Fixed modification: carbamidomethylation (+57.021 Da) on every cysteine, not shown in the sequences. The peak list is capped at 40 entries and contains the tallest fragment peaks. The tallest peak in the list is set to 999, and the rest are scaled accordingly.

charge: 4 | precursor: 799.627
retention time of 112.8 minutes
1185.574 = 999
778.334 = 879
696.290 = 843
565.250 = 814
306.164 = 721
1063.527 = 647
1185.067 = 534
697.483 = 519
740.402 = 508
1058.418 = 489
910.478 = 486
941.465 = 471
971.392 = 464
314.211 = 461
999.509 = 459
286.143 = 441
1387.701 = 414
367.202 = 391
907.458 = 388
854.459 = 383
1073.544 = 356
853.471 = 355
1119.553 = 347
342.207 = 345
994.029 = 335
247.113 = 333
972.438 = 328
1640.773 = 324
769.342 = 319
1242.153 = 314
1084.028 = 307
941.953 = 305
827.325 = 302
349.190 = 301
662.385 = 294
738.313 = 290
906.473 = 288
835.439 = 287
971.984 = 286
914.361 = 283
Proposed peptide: FPPLGGGGGIGYEANPGVPPATMSGSMMGSDMR
Estimated confidence: probable
Chemical formula: C136H211N37O44S4 | Theoretical neutral mass: 3194.4293 Da | Cleavages seen: 12 of 32 | Protein match: Splicing factor, proline- and glutamine-rich (SFPQ, P23246) | Position in protein: 631-663 | Neutral mass: 3194.479 Da
Annotated peaks: 306.164 [y2] | 367.202 [int(PPAT)] | 565.250 [y5] | 696.290 [y6] | 769.342 [y15-H2O 2+] | 778.334 [y15 2+] | 827.325 [y7] | 853.471 [b10] | 910.478 [b11] | 914.361 [y8] | 971.392 [y9] | 1058.418 [y10] | 1073.544 [b12] | 1387.701 [b15]

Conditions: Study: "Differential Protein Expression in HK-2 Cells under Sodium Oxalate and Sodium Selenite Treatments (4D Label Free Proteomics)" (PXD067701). Organism(s): Homo sapiens. Sample conditions: strain: HK-2; material: cells; treatment: sodium oxalate. enzyme=trypsin. Spectra from Q Exactive, fragmentation method HCD.